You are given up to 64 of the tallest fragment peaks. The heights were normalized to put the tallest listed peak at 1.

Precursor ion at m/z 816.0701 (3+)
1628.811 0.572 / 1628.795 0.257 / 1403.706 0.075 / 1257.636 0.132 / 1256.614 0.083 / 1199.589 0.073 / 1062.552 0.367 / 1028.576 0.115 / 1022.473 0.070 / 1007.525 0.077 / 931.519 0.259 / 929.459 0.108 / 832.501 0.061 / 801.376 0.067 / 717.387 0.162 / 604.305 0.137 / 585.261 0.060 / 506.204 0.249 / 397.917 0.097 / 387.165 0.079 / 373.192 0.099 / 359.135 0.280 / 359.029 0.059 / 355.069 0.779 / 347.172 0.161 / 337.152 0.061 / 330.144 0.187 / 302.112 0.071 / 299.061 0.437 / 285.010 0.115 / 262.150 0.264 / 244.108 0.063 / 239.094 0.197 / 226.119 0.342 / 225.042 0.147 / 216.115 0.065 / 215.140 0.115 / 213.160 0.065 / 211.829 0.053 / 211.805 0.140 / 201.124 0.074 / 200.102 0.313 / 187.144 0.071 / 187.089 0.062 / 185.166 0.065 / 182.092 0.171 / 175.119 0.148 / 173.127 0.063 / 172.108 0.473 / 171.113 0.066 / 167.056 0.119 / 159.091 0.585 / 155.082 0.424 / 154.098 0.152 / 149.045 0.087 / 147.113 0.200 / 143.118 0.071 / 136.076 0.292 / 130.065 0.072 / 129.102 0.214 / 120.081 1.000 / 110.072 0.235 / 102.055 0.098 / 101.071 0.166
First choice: QAFGWDIPQFGHMTLIVNESR
Confidence in the match: confident, 99%
Not ruled out: none
Modified residues: none
Molecular formula: C111H164N30O31S
Calculated monoisotopic mass: 2445.1899 Da
Matched intensity: 57%
Bonds covered: 10 of 20
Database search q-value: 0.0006
Protein match: Glutamate--tRNA ligase (gltX, P22250)
Peptide ends: one end was not made by the enzyme
Fragment annotation: 175.119 = y1, 262.150 = y2, 604.305 = y5, 717.387 = y6, 931.519 = y8, 1062.552 = y9, 1403.706 = y12, 1628.811 = y14, 200.102 = b2, 347.172 = b3, 182.092 = b2-H2O, 330.144 = b3-NH3, 387.165 = b4-NH3, 101.071 = a1, 172.108 = a2, 185.166 = int. IV-CO, 187.144 = int. TL-CO, 213.160 = int. IV, 215.140 = int. TL, 216.115 = int. GW-CO, 226.119 = int. PQ, 244.108 = int. GW, 302.112 = int. WD, 359.135 = int. GWD, 506.204 = int. FGWD, 102.055 = imm. E, 110.072 = imm. H, 120.081 = imm. F, 159.091 = imm. W

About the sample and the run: The sample was prepared from Bacillus subtilis subsp. subtilis str. 168. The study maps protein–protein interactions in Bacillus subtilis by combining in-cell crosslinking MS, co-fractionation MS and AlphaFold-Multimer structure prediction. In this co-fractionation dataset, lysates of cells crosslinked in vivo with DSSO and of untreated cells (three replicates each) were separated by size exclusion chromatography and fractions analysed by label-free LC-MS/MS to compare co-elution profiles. Proteins were digested with trypsin. Instrument of acquisition: Q Exactive.